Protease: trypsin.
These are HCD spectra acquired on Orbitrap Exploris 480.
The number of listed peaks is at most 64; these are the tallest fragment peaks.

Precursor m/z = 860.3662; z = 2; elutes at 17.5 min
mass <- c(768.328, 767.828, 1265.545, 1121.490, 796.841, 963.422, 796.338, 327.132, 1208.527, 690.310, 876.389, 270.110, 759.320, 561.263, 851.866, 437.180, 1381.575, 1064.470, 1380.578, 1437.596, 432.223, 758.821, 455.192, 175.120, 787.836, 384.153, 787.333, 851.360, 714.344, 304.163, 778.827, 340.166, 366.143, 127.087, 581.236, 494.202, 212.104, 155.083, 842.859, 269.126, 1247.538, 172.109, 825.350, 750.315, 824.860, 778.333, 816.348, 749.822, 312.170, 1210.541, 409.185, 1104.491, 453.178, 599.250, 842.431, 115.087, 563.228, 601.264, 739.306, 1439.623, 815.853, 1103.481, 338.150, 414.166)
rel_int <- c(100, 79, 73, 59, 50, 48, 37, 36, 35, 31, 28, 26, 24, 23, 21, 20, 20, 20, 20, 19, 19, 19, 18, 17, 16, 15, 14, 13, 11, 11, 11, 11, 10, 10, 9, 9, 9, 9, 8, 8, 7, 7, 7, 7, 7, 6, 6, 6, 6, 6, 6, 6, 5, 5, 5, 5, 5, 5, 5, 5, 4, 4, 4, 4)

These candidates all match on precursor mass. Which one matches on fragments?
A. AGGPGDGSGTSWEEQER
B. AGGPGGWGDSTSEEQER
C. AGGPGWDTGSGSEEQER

It's A: AGGPGDGSGTSWEEQER. Matched ions (b and y): 18 for A, 11 for B and 11 for C.

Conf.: 99%
Matched peaks: {"175.12": "y1+", "304.16": "y2+", "432.22": "y3+", "561.26": "y4+", "690.31": "y5+", "876.39": "y6+", "963.42": "y7+", "1064.47": "y8+", "1121.49": "y9+", "1208.53": "y10+", "1265.55": "y11+", "1380.58": "y12+", "1437.60": "y13+", "767.83": "y14++", "796.34": "y15++", "340.17": "b5+", "455.19": "b6+", "599.25": "b8+", "1103.48": "y9-H2O+", "1247.54": "y11-H2O+", "758.82": "y14-H2O++", "759.32": "y14-NH3++", "787.33": "y15-H2O++", "437.18": "b6-H2O+", "494.20": "b7-H2O+", "581.24": "b8-H2O+", "739.31": "b10-H2O+", "312.17": "a5+", "851.36": "prec-H2O++", "127.09": "int(GP-CO)", "155.08": "int(GP)", "212.10": "int(GGP)", "269.13": "int(GGPG)", "270.11": "int(PGD)", "327.13": "int(GPGD)", "414.17": "int(PGDGS)", "768.33": "y14++ M+1", "787.84": "y15-H2O++ M+1", "796.84": "y15++ M+1", "851.87": "prec-H2O++ M+1", "1104.49": "y9-H2O+ M+1", "1381.58": "y12+ M+1"}